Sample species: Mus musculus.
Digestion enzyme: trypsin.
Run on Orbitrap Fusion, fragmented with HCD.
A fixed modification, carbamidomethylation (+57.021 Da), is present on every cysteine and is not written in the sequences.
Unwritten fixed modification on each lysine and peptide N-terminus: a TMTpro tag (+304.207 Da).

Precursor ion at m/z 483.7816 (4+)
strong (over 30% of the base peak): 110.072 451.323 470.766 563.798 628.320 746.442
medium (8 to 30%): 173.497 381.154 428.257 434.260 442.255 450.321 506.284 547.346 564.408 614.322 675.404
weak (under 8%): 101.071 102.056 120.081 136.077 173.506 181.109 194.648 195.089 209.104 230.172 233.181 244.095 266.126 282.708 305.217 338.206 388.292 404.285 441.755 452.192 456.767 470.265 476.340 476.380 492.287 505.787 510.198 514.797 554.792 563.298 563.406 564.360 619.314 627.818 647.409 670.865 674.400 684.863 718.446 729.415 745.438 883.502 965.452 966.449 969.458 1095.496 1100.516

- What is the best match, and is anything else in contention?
  ELQAHGADELLK (firm, 99%)

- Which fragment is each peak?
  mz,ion
451.323,y1
564.408,y2
282.708,y2(2+)
434.260,b1
547.346,b2
675.404,b3
746.442,b4
883.502,b5
442.255,b5(2+)
470.766,b6(2+)
506.284,b7(2+)
563.798,b8(2+)
628.320,b9(2+)
684.863,b10(2+)
729.415,b4-NH3
554.792,b8-H2O(2+)
619.314,b9-H2O(2+)
647.409,a3
718.446,a4
181.109,internal AH-CO
195.089,internal HG
209.104,internal AH
244.095,internal GAD
266.126,internal AHG
381.154,internal HGAD
101.071,immonium Q
102.056,immonium E
110.072,immonium H
305.217,intact tag

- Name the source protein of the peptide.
  Actin-related protein 2/3 complex subunit 2 (Arpc2, Q9CVB6), residues 66 to 77.